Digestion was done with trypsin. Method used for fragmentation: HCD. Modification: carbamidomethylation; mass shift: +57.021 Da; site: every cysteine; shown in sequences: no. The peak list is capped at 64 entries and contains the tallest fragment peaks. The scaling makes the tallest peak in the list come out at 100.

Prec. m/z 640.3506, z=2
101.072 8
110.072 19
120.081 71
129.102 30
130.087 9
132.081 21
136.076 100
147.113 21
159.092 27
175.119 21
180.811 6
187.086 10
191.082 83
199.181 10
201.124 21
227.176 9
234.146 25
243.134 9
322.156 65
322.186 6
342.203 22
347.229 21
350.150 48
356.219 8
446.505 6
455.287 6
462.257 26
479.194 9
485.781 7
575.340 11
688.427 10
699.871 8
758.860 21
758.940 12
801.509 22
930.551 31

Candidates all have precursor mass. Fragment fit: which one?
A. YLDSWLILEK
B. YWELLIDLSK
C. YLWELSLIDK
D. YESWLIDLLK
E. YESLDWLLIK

B, YWELLIDLSK.

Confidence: high
Peak identities:
mz,ion
136.076,imm Y
322.156,a2
350.150,b2
930.551,y8
129.102,y1-H2O
159.092,imm W
462.257,y4
234.146,y2
801.509,y7
342.203,int(LID)
147.113,y1
347.229,y3
201.124,int(LS)
575.340,y5
199.181,int(LL-CO)
688.427,y6
227.176,int(LL)
479.194,b3
243.134,int(EL)
130.087,y1-NH3
356.219,int(ELL)
455.287,int(LLID)